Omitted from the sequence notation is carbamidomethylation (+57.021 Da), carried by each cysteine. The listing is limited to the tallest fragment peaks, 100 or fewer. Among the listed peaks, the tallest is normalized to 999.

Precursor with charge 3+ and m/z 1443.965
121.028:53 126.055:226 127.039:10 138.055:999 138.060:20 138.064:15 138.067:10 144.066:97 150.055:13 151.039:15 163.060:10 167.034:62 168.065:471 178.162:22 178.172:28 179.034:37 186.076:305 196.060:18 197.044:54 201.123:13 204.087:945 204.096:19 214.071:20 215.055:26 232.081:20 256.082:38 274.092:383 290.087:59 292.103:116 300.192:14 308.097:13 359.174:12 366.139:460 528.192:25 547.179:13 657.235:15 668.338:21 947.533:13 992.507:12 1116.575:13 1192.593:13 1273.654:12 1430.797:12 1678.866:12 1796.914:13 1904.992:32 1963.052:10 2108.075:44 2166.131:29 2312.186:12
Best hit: unassigned
Observed mass: 4328.873 Da

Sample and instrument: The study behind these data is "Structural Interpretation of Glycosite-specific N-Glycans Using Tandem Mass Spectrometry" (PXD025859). Conditions of this sample: organism: Mus musculus; material: brain; treatment: untreated; extract: C18 desalting, MAX then HILIC glycopeptide enrichment. Proteins were cut into peptides with trypsin. The instrument in this experiment was Orbitrap Fusion Lumos; ions were fragmented by HCD.